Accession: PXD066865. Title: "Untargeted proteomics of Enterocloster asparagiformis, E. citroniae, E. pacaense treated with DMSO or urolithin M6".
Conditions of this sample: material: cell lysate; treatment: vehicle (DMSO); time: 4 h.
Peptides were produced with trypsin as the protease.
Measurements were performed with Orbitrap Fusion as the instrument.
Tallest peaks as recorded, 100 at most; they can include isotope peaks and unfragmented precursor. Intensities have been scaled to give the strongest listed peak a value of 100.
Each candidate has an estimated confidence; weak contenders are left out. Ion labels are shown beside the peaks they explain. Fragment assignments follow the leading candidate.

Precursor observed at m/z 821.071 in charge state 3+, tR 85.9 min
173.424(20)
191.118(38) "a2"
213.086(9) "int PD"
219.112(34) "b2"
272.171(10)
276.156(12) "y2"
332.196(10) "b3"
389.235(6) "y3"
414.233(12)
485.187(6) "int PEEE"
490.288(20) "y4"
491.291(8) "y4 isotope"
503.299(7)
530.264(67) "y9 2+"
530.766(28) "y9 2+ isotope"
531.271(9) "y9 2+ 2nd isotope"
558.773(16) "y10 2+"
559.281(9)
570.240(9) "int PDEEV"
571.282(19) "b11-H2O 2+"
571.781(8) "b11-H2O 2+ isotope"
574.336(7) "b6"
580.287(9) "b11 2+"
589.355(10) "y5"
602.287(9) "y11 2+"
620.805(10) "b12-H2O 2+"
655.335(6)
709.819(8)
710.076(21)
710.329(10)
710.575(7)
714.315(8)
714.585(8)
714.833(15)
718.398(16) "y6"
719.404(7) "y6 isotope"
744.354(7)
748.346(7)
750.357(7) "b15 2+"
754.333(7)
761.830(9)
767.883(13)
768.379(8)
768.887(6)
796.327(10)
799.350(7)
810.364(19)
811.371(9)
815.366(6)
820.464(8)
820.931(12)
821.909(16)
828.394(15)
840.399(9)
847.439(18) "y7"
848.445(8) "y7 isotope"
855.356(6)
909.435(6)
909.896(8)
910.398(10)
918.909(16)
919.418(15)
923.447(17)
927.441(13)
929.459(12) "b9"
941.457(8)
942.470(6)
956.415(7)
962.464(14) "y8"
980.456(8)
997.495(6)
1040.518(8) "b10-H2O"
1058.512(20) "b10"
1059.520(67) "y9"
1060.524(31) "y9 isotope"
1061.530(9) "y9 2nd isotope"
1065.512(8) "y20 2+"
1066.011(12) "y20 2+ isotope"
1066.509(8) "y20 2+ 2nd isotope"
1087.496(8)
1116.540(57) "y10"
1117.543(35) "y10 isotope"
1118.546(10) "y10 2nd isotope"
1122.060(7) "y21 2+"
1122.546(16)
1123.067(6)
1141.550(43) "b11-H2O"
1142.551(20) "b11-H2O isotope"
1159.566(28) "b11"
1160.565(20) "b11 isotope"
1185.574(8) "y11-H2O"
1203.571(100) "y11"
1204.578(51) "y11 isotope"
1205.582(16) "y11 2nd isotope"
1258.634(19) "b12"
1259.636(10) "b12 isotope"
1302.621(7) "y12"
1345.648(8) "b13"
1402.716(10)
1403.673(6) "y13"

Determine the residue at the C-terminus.
K, lysine.

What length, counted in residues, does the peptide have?
Peptide length = 23 residues.

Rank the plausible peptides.
* AFLGGKPEEETVSGPDEEVTIEK, probability 99%

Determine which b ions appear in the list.
b2, b3, b6, b9, b10, b11, b12, b13 and b15.

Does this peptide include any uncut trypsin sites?
None present.